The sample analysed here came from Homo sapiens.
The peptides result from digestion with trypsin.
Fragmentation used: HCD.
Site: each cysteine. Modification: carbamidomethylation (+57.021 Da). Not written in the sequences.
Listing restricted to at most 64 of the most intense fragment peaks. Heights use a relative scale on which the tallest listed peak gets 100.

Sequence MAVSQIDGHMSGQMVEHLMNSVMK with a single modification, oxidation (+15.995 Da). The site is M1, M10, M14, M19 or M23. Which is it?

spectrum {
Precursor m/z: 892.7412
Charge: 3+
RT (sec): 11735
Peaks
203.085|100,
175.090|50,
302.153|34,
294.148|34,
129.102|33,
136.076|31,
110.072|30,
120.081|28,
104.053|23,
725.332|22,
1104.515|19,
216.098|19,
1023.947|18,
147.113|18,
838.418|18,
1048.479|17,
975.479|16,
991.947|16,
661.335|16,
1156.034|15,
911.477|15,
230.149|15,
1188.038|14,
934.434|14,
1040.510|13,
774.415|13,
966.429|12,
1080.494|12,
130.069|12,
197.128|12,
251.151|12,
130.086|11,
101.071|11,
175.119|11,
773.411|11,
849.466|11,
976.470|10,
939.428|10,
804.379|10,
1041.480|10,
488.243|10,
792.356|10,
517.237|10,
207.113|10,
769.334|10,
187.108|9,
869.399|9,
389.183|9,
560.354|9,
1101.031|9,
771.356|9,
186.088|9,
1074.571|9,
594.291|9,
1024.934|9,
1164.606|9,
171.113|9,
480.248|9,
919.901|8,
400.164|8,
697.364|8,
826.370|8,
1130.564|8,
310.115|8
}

The fragment evidence, y2 at 294.148, y4 at 480.248 and y5 at 594.291, agrees with M23 but not with M19. y2 at 294.148, y6 at 725.332 and y9 at 1104.515 can be explained by M23 but not by M14. The observation of y2 at 294.148, y6 at 725.332 and y9 at 1104.515 is consistent with M23 and inconsistent with M10. The answer is M23, corresponding to MAVSQIDGHMSGQMVEHLMNSVM[+15.9949]K.

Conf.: near certain, 99%
Matched peaks:
101.071: imm(Q)
104.053: imm(M)
110.072: imm(H)
129.102: y1-H2O
130.086: y1-NH3
147.113: y1
171.113: int. AV
175.090: a2
186.088: int. GQ
187.108: int. VS
203.085: b2
216.098: int. SQ
230.149: y2-CH4SO
251.151: int. HL
294.148: y2
302.153: b3
310.115: int. DGH
389.183: b4
480.248: y4
488.243: y8++
517.237: b5
594.291: y5
661.335: y6-CH4SO
725.332: y6
774.415: y7-CH4SO
792.356: y21+++
838.418: y7
869.399: y15++
911.477: y8-CH4SO
919.901: b17++
934.434: y17-CH4SO++
939.428: b9
966.429: y17++
975.479: y8
991.947: y18-CH4SO++
1023.947: y18++
1080.494: y19++
1104.515: y9
1156.034: y21-CH4SO++
1188.038: y21++